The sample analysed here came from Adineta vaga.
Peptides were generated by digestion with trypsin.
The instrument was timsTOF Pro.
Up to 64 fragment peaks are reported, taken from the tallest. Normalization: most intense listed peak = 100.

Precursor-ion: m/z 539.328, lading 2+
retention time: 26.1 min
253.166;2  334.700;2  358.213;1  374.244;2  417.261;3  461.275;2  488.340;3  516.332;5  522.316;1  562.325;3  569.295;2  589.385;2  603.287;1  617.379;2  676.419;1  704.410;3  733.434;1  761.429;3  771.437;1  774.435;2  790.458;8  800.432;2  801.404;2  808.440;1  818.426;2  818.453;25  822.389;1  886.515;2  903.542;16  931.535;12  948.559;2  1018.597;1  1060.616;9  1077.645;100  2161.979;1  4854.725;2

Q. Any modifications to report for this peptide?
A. No.

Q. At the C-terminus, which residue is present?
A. It is lysine (K).

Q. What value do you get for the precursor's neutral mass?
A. (m/z − 1.00728) × 2 = 1076.641 Da.

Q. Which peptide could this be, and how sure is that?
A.
1) RLFVTSGGLK, secure, 99%

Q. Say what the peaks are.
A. 374.244 [y4+]; 461.275 [y5+]; 562.325 [y6+]; 417.261 [b3+]; 516.332 [b4+]; 617.379 [b5+]; 704.410 [b6+]; 761.429 [b7+]; 818.453 [b8+]; 931.535 [b9+]; 790.458 [y8-H2O+]; 903.542 [y9-H2O+]; 253.166 [b2-NH3+]; 800.432 [b8-H2O+]; 589.385 [a5+]; 676.419 [a6+]; 733.434 [a7+]; 1077.645 [precursor+]

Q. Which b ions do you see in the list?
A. b3, b4, b5, b6, b7, b8 and b9.